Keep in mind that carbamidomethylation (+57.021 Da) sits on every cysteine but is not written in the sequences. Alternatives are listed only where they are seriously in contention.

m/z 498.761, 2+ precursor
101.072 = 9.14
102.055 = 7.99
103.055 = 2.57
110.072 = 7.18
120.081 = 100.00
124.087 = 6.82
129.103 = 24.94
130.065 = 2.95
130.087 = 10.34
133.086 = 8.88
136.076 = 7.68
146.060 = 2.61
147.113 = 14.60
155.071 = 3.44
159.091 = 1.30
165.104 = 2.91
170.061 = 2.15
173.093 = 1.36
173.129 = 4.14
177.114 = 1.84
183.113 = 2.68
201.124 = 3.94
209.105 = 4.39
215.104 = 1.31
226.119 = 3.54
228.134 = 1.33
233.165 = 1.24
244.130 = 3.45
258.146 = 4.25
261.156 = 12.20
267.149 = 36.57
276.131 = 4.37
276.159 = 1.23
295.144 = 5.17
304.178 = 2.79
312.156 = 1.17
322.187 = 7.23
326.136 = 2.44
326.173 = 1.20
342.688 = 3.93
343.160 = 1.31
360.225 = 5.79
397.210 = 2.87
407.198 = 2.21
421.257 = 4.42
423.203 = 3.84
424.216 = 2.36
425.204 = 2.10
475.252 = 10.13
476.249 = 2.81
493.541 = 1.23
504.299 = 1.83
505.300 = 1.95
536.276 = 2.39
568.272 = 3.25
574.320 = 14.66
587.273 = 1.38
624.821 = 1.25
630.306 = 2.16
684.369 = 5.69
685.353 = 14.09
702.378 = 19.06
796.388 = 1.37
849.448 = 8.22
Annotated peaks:
147.113 y(1)
261.156 y(2)
360.225 y(3)
475.252 y(4)
574.320 y(5)
702.378 y(6)
849.448 y(7)
295.144 b(2)
423.203 b(3)
129.103 y(1)-H2O
130.087 y(1)-NH3
244.130 y(2)-NH3
684.369 y(6)-H2O
685.353 y(6)-NH3
342.688 y(6)-H2O(2+)
267.149 a(2)
215.104 internal-VD
228.134 internal-QV
343.160 internal-QVD
101.072 imm(Q)
120.081 imm(F)
Top candidate: FFQVDVNK
Match probability: 0.99
Modified residues: none | Monoisotopic mass: 995.5076 Da | Matched intensity: 69% | Bonds covered: 7 of 7 | Source protein: Glycogen debranching enzyme (AGL, P35573) | Location: 301-308 | Organism: Homo sapiens | Observed mass: 995.507 Da | Residues the ladder does not order: none

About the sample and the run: In terms of species, the sample is from Homo sapiens. Sample conditions: method: Q Exactive, LC-MS/MS. Fragmentation mode: HCD.